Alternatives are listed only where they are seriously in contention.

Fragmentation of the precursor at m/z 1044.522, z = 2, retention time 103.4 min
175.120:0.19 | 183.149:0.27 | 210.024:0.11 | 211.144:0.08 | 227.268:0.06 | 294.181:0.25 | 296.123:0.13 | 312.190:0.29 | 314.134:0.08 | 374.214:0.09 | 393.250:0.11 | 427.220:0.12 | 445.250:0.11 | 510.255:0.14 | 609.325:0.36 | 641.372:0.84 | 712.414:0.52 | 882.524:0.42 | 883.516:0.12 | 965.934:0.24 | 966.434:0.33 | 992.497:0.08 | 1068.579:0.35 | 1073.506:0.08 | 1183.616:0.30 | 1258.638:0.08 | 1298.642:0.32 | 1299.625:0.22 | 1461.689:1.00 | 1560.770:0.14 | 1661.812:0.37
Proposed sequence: DTPITVYDDGEGLAPVAAQR, 90%
Mods: none
Theoretical neutral mass: 2087.0171 Da
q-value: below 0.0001
Protein match: Probable thiosulfate sulfurtransferase (PA2603, Q9I0N4)
Position in protein: 61-80
Observed mass: 2087.029 Da
Order not fixed by the main ion series: D1-P3, G10-E11, G12-L13, P15-V16, A18-Q19
Assigned peaks: 1461.689 (y14) | 641.372 (y6) | 712.414 (y7) | 882.524 (y9) | 1661.812 (y16) | 609.325 (b6-18) | 1068.579 (y11) | 1298.642 (y13) | 1183.616 (y12) | 312.190 (internal-TPI) | 183.149 (internal-PI-28) | 294.181 (internal-TPI-18) | 175.120 (y1) | 510.255 (b5-18) | 1560.770 (y15) | 296.123 (b3-18) | 427.220 (b4) | 445.250 (y4) | 374.214 (y3) | 211.144 (internal-PI) | 314.134 (b3)

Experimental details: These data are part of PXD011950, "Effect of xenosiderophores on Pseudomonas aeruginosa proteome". Origin (species): Pseudomonas aeruginosa PAO1. The peptides come from proteins digested with trypsin. Recorded on Q Exactive.